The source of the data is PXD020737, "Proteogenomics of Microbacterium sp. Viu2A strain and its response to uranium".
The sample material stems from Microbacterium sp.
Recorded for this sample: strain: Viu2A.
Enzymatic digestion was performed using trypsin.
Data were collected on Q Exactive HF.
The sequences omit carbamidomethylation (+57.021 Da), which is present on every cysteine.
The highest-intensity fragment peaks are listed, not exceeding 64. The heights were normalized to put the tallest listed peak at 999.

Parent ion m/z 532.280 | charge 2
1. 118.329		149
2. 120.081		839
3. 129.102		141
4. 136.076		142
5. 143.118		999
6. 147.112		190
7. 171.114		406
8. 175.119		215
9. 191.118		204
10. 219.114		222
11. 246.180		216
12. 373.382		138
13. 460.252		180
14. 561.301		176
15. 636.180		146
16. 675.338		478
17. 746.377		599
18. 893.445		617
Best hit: AVFANTAVDR (almost certain)
Chemical formula: C46H74N14O15
Share of listed intensity explained: 81%
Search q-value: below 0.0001
Labelled peaks:
1. 118.329		149 ?
2. 120.081		839 imm. F
3. 129.102		141 ?
4. 136.076		142 ?
5. 143.118		999 a2
6. 147.112		190 ?
7. 171.114		406 b2
8. 175.119		215 y1
9. 191.118		204 int FA-CO
10. 219.114		222 int FA
11. 246.180		216 ?
12. 373.382		138 ?
13. 460.252		180 y4
14. 561.301		176 y5
15. 636.180		146 ?
16. 675.338		478 b7
17. 746.377		599 y7
18. 893.445		617 y8